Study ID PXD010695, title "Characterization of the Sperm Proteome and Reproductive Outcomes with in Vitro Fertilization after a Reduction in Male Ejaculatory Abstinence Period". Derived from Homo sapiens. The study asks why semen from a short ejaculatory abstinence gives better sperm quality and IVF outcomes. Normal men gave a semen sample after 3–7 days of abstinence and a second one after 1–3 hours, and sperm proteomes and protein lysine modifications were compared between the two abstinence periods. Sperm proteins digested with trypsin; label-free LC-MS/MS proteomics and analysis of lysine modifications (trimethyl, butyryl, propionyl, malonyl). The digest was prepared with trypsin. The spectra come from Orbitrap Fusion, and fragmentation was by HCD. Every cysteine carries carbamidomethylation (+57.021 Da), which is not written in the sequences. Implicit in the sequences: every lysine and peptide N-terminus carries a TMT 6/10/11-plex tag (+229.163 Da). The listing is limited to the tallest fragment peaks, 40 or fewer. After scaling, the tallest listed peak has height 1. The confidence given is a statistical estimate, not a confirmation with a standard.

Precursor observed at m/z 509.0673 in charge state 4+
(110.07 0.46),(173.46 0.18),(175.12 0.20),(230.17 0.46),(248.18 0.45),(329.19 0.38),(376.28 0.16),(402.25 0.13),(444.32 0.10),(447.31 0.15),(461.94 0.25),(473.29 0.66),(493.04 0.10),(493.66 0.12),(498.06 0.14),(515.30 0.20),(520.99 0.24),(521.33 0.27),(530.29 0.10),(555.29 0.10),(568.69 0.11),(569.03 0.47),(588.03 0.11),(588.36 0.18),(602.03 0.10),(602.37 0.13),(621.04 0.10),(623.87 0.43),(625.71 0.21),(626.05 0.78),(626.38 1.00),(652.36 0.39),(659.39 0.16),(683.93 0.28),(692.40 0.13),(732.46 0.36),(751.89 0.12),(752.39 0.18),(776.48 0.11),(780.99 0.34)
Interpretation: TAAPPPKKPEGPR
ID confidence: very high, 99%
Calculated monoisotopic mass: 2032.2402 Da | Mass error: -0.0 ppm | Bonds covered: 8 of 12 | Protein match: Mitochondrial potassium channel ATP-binding subunit (ABCB8, Q9NUT2) | Taxon: Homo sapiens | Order taken from the database: T1-A2, P6-K8, P9-E10
Ion assignments: 175.12 (y1); 329.19 (y3); 555.29 (y5); 683.93 (y8++); 732.46 (y9++); 780.99 (y10++); 520.99 (y10+++); 402.25 (b2); 473.29 (b3); 493.66 (b8+++); 569.03 (b10+++); 588.03 (b11+++); 230.17 (cleaved tag); 521.33 (y10+++ M+1)